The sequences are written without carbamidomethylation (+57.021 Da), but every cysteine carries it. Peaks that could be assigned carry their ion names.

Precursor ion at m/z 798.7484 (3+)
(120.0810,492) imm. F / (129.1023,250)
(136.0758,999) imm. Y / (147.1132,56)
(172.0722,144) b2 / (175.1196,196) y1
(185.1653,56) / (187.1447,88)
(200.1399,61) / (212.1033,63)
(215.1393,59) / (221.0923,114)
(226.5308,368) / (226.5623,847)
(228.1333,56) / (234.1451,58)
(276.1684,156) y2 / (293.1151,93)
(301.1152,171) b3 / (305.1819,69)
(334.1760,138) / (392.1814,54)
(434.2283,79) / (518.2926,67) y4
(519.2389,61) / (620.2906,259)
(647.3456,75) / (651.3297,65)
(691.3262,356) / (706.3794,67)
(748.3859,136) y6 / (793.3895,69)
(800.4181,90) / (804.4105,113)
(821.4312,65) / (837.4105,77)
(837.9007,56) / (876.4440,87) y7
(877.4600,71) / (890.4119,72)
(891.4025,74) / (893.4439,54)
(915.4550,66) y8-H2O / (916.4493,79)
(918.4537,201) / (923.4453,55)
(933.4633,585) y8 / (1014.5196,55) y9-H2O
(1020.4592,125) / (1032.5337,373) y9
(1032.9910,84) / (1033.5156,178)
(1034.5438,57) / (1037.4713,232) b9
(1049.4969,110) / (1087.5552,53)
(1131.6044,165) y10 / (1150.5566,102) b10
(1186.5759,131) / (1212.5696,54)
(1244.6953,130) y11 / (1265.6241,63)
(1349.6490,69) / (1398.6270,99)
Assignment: NGEIAQYNFILVVGQTELETR
Conf.: near certain, 99%
Not ruled out: none
Modified residues: none; Formula: C106H168N28O35; Calculated mass: 2393.2227 Da; Cleavages seen: 12 of 20; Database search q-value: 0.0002; Precursor neutral mass: 2393.223 Da; Order not fixed by the main ion series: N1-G2, I4-F9, T16-E17, L18-E19

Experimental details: Sampled organism(s): Fomitopsis pinicola. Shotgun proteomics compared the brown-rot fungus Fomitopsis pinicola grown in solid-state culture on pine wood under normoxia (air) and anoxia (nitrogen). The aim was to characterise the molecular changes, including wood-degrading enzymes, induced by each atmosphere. Protease used: trypsin. Acquisition was done on Orbitrap Exploris 480.